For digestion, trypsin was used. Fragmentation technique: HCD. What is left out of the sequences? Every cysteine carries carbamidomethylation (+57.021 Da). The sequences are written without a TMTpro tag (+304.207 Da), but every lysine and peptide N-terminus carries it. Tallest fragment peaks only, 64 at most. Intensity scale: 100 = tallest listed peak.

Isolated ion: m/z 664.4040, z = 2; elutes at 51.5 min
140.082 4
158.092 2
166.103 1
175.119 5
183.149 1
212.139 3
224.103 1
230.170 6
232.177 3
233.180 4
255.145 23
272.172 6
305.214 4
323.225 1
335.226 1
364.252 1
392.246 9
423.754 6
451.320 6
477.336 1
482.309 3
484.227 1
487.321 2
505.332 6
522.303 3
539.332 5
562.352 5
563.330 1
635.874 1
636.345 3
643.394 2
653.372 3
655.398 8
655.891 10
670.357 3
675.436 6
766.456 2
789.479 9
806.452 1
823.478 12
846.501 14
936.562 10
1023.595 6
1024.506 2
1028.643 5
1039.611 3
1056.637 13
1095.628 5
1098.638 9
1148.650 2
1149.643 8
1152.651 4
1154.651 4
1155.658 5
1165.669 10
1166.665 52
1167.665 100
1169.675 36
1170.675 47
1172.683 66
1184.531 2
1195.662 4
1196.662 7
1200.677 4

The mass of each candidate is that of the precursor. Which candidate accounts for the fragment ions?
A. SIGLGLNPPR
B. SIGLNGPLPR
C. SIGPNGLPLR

Answer: B (SIGLNGPLPR). Matched ions (b and y): 11 for A, 15 for B and 7 for C.

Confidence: confident, 99%
Fragment assignments:
mz,ion
158.092,y1-NH3+
175.119,y1+
255.145,y2-NH3+
272.172,y2+
305.214,whole tag
364.252,a1+
392.246,b1+
477.336,a2+
482.309,y4+
487.321,b2-H2O+
505.332,b2+
522.303,y5-NH3+
539.332,y5+
562.352,b3+
636.345,y6-NH3+
653.372,y6+
655.398,precursor-H2O++
655.891,precursor-NH3++
675.436,b4+
766.456,y7+
789.479,b5+
806.452,y8-NH3+
823.478,y8+
846.501,b6+
936.562,y9+
1028.643,a8+
1039.611,b8-NH3+
1056.637,b8+